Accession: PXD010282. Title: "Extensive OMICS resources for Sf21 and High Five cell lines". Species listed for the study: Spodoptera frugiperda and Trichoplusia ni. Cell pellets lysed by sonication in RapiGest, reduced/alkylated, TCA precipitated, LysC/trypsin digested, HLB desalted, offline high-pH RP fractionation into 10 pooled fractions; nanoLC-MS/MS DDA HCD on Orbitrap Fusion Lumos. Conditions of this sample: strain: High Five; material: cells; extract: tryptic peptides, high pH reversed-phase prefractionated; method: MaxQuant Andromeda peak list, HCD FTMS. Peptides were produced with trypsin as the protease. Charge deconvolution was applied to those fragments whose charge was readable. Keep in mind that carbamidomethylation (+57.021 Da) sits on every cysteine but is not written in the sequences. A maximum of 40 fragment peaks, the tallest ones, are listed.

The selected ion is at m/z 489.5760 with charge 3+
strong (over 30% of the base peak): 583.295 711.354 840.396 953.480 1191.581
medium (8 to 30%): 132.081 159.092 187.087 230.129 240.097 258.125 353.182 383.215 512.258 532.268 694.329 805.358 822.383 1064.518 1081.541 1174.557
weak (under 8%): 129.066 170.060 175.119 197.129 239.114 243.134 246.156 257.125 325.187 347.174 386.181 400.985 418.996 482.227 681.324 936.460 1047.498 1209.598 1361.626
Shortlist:
- AWQQLEQAEHAR | 0.99
Mods: none
Elemental formula: C63H95N21O20
Monoisotopic mass: 1465.7062 Da
Bond coverage: 10 of 11
Neutral mass: 1465.706 Da
Explained peaks:
159.092 → immonium W
175.119 → y1
230.129 → a2
243.134 → int. LE
246.156 → y2
257.125 → int. QQ
258.125 → b2
347.174 → y6-H2O^2+
383.215 → y3
386.181 → b3
512.258 → y4
532.268 → y9-H2O^2+
583.295 → y5
694.329 → y6-NH3
711.354 → y6
822.383 → y7-H2O
840.396 → y7
936.460 → y8-NH3
953.480 → y8
1064.518 → y9-NH3
1081.541 → y9
1191.581 → y10-H2O
1209.598 → y10